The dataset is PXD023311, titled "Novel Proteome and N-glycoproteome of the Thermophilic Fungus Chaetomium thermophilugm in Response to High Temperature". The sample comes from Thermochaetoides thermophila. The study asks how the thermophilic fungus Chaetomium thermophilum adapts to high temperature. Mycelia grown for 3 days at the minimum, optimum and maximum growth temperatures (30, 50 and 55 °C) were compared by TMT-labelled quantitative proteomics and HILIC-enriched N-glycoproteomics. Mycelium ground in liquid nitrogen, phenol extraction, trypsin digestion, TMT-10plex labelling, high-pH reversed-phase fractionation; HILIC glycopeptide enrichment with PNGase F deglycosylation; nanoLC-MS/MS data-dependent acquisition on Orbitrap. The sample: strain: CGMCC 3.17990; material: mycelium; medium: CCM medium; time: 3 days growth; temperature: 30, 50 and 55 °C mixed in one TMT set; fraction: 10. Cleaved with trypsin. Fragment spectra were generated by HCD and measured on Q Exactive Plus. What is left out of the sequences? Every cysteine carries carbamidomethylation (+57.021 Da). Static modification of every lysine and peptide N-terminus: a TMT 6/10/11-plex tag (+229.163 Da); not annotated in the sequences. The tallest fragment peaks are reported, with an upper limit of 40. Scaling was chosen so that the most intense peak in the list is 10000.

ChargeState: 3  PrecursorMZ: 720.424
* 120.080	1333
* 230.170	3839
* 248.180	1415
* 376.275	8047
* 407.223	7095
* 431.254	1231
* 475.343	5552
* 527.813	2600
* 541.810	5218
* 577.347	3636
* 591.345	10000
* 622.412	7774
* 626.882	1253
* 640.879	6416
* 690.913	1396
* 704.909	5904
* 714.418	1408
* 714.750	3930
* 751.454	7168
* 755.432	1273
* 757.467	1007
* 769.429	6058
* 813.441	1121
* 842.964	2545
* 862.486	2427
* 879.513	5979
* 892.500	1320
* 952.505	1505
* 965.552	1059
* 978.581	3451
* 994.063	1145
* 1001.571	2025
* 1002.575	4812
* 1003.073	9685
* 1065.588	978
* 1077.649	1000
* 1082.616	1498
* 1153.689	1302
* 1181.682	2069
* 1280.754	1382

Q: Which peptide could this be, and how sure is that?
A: SQRPDVGLVVQEFVK
Estimated confidence: very strong, 99%

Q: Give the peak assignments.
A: y1 376.275 | y2 475.343 | y3 622.412 | y4 751.454 | y5 879.513 | y6 978.581 | y7 1077.649 | b5 813.441 | b5(2+) 407.223 | b8 1082.616 | b8(2+) 541.810 | b9 1181.682 | b9(2+) 591.345 | b10 1280.754 | b10(2+) 640.879 | b11(2+) 704.909 | b12(2+) 769.429 | b13(2+) 842.964 | b14(2+) 892.500 | y5-NH3 862.486 | y5-H2O(2+) 431.254 | b7-NH3 952.505 | b8-NH3 1065.588 | a9 1153.689 | precursor-H2O(3+) 714.418 | precursor-NH3(3+) 714.750 | Imm-F 120.080 | tag ion 230.170

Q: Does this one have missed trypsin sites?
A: Zero.